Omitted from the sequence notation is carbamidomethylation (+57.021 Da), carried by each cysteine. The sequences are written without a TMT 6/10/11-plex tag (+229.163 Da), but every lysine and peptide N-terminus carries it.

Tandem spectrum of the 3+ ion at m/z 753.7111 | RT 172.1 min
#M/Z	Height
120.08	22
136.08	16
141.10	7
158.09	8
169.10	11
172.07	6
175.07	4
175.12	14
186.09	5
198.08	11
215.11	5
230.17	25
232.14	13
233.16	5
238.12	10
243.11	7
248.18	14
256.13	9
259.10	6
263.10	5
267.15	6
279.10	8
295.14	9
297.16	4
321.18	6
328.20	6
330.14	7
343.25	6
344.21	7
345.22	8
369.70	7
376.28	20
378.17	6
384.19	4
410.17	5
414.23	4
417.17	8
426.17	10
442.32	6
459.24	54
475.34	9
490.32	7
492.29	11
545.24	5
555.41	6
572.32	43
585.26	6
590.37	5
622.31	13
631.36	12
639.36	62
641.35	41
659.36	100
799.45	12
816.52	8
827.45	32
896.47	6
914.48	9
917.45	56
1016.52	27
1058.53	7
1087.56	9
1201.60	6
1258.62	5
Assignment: NDLSPASSGNAVYDFFIGR
Confidence: near certain
Modifications: only the fixed ones | Monoisotopic mass: 2258.1171 Da | Share of listed intensity explained: 83% | Cleavages seen: 16 of 18 | Species: Homo sapiens | Observed mass: 2258.111 Da | Stretches of unproven order: P5-A6, Y13-D14
What each peak is:
175.12,y1+
232.14,y2+
345.22,y3+
492.29,y4+
639.36,y5+
917.45,y7+
1016.52,y8+
1087.56,y9+
1201.60,y10+
1258.62,y11+
344.21,b1+
459.24,b2+
572.32,b3+
659.36,b4+
827.45,b6+
914.48,b7+
1058.53,b9+
158.09,y1-NH3+
215.11,y2-NH3+
328.20,y3-NH3+
641.35,b4-H2O+
896.47,b7-H2O+
631.36,a4+
799.45,a6+
141.10,internal PA-CO
169.10,internal PA
172.07,internal GN
175.07,internal SS
186.09,internal NA
238.12,internal SPA-H2O
243.11,internal GNA
256.13,internal SPA
259.10,internal SGN
263.10,internal DF
267.15,internal FF-CO
279.10,internal YD
295.14,internal FF
330.14,internal SGNA
378.17,internal VYD
410.17,internal DFF
426.17,internal YDF
120.08,F immonium
136.08,Y immonium
230.17,whole tag

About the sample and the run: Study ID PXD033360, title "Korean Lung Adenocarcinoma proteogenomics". Sampled organism(s): Homo sapiens. Recorded for this sample: material: lung tissue; clinical group: never-smoker lung adenocarcinoma without EGFR or ALK alteration; extract: tryptic peptides, high-pH reversed-phase fraction, global proteome; fraction: 2. Cleavage enzyme: trypsin. Spectra were acquired by HCD fragmentation; the instrument was Q Exactive.